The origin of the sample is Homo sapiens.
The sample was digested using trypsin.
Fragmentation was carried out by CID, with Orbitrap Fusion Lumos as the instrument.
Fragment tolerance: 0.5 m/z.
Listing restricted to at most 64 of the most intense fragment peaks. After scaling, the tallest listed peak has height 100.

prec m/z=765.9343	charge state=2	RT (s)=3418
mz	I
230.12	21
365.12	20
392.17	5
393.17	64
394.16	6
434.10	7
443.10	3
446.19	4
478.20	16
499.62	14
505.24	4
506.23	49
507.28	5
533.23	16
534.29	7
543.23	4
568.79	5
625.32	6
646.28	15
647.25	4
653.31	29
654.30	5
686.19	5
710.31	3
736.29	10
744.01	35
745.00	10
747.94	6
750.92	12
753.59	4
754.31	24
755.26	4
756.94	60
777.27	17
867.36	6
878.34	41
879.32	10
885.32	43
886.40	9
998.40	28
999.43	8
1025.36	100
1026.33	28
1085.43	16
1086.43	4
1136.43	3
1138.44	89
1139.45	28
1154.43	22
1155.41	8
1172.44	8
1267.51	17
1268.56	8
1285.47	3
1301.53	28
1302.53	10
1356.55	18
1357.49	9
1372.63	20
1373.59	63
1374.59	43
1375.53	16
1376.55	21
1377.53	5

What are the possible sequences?
[TMT6plex]-YIFTMLSSLAR
Certainty: almost certain, 99%

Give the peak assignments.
[(446.19, "y4"), (533.23, "y5 +S"), (646.28, "y6 +L"), (777.27, "y7 +M"), (878.34, "y8 +T"), (1025.36, "y9 +F"), (1138.44, "y10 +I"), (393.17, "b1 +[TMT6plex]-Y"), (506.23, "b2 +I"), (653.31, "b3 +F"), (754.31, "b4 +T"), (885.32, "b5 +M"), (998.40, "b6 +L"), (1085.43, "b7 +S"), (1172.44, "b8 +S"), (1285.47, "b9 +L"), (1356.55, "b10 +A"), (736.29, "b4-18"), (867.36, "b5-18"), (1154.43, "b8-18"), (1267.51, "b9-18"), (365.12, "a1"), (478.20, "a2"), (625.32, "a3"), (756.94, "precursor-18^2"), (394.16, "b1 iso1"), (507.28, "b2 iso1"), (534.29, "y5 iso1"), (647.25, "y6 iso1"), (654.30, "b3 iso1"), (755.26, "b4 iso1"), (879.32, "y8 iso1"), (886.40, "b5 iso1"), (999.43, "b6 iso1"), (1026.33, "y9 iso1"), (1086.43, "b7 iso1"), (1139.45, "y10 iso1"), (1155.41, "b8-18 iso1"), (1357.49, "b10 iso1")]

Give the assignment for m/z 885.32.
You are looking at b5 at m/z 885.32, which corresponds to the first 5 residues (YIFTM), charge 1+.